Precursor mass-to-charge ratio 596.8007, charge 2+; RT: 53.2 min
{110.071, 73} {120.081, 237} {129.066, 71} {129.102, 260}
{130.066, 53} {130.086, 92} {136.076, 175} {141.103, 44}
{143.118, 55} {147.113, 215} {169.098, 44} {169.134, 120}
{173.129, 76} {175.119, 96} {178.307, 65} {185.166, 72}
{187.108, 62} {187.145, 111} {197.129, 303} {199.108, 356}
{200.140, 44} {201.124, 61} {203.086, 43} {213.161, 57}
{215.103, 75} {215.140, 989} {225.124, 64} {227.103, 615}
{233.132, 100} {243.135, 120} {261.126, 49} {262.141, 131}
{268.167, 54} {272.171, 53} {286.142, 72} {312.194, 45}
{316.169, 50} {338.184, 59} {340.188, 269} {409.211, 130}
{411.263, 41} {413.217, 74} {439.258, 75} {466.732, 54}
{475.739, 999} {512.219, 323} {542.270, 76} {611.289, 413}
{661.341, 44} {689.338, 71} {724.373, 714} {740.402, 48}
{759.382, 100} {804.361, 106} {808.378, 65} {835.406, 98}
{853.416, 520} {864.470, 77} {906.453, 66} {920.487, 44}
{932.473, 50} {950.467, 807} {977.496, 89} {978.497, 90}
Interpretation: EIPEIVCFDK, 0.99
Modified residues: none
Formula: C54H85N11O17S
Calculated mass: 1191.5846 Da
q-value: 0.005
Fragment ions:
{110.071, 73}(?) {120.081, 237}(immonium F) {129.066, 71}(?) {129.102, 260}(y1-H2O)
{130.066, 53}(?) {130.086, 92}(y1-NH3) {136.076, 175}(?) {141.103, 44}(?)
{143.118, 55}(?) {147.113, 215}(y1) {169.098, 44}(?) {169.134, 120}(?)
{173.129, 76}(?) {175.119, 96}(?) {178.307, 65}(?) {185.166, 72}(IV-CO internal)
{187.108, 62}(?) {187.145, 111}(?) {197.129, 303}(?) {199.108, 356}(PE-CO internal)
{200.140, 44}(?) {201.124, 61}(?) {203.086, 43}(VC internal) {213.161, 57}(IV internal)
{215.103, 75}(?) {215.140, 989}(a2) {225.124, 64}(b2-H2O) {227.103, 615}(PE internal)
{233.132, 100}(?) {243.135, 120}(b2) {261.126, 49}(?) {262.141, 131}(y2)
{268.167, 54}(?) {272.171, 53}(?) {286.142, 72}(?) {312.194, 45}(a3)
{316.169, 50}(IVC internal) {338.184, 59}(?) {340.188, 269}(b3) {409.211, 130}(y3)
{411.263, 41}(?) {413.217, 74}(?) {439.258, 75}(PEIV internal) {466.732, 54}(y8-H2O 2+)
{475.739, 999}(y8 2+) {512.219, 323}(y4) {542.270, 76}(PEIVC internal) {611.289, 413}(y5)
{661.341, 44}(?) {689.338, 71}(PEIVCF internal) {724.373, 714}(y6) {740.402, 48}(?)
{759.382, 100}(?) {804.361, 106}(?) {808.378, 65}(?) {835.406, 98}(y7-H2O)
{853.416, 520}(y7) {864.470, 77}(?) {906.453, 66}(?) {920.487, 44}(?)
{932.473, 50}(?) {950.467, 807}(y8) {977.496, 89}(?) {978.497, 90}(?)

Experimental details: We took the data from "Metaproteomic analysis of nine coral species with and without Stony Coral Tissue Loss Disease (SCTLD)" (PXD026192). Metaproteomic survey of the coral holobiont in nine reef-building coral species sampled as apparently healthy colonies or colonies with Stony Coral Tissue Loss Disease (SCTLD), to find molecular traits of disease progression shared across species. The runs here cover six species. Experimental condition: organism: Colpophyllia natans; material: coral nubbin (tissue with skeleton). Protein digestion was performed with trypsin. Instrument: Orbitrap Fusion Lumos.